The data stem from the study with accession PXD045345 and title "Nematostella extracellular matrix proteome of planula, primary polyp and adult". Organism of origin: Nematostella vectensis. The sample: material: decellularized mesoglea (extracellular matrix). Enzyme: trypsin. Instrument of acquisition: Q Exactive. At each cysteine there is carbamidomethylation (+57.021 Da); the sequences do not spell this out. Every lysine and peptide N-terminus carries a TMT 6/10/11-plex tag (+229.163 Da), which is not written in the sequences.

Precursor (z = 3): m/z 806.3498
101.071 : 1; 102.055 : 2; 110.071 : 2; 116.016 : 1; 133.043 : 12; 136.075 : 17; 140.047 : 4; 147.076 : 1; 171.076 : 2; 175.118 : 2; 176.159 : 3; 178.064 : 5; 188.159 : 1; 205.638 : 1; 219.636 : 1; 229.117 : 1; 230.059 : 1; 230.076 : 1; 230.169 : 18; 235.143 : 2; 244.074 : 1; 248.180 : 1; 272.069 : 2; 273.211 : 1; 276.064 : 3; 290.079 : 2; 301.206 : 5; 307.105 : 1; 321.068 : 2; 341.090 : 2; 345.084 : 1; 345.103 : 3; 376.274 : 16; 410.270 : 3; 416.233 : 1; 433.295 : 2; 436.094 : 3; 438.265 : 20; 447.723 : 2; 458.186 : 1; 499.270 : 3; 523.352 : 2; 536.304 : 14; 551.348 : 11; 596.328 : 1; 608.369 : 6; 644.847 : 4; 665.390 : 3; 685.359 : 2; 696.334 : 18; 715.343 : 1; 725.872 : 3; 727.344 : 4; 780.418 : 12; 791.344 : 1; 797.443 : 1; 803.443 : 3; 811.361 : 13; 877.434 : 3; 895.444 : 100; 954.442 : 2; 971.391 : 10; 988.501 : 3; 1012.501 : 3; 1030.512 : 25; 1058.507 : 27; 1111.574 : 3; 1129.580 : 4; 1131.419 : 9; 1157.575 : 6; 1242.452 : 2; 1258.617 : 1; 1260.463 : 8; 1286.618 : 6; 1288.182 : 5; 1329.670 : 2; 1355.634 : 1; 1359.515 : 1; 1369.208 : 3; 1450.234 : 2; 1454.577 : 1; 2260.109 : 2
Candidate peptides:
1. AHIGGDDYVECCDCCK: firm
Modified residues: only the fixed ones; Calculated mass: 2416.0322 Da; Precursor mass error: -1.9 ppm; Explained intensity: 82%; Bonds covered: 15 of 15; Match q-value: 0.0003; Species: Nematostella vectensis; Precursor neutral mass: 2416.028 Da
Ion assignments: 102.055 [imm E] | 110.071 [imm H] | 133.043 [imm C(cam)] | 136.075 [imm Y] | 219.636 [b2 2+] | 229.117 [internal-VE] | 230.076 [internal-GGD] | 230.169 [cleaved tag] | 272.069 [internal-EC-H2O] | 273.211 [a1] | 276.064 [internal-CD] | 290.079 [internal-EC] | 301.206 [b1] | 321.068 [internal-CC] | 345.103 [internal-GGDD] | 376.274 [y1] | 410.270 [a2] | 436.094 [internal-CCD] | 438.265 [b2] | 523.352 [a3] | 536.304 [y2] | 551.348 [b3] | 608.369 [b4] | 665.390 [b5] | 696.334 [y3] | 780.418 [b6] | 811.361 [y4] | 877.434 [b7-H2O] | 895.444 [b7] | 971.391 [y5] | 1030.512 [a8] | 1058.507 [b8] | 1129.580 [a9] | 1131.419 [y6] | 1157.575 [b9] | 1242.452 [y7-H2O] | 1258.617 [a10] | 1260.463 [y7] | 1286.618 [b10]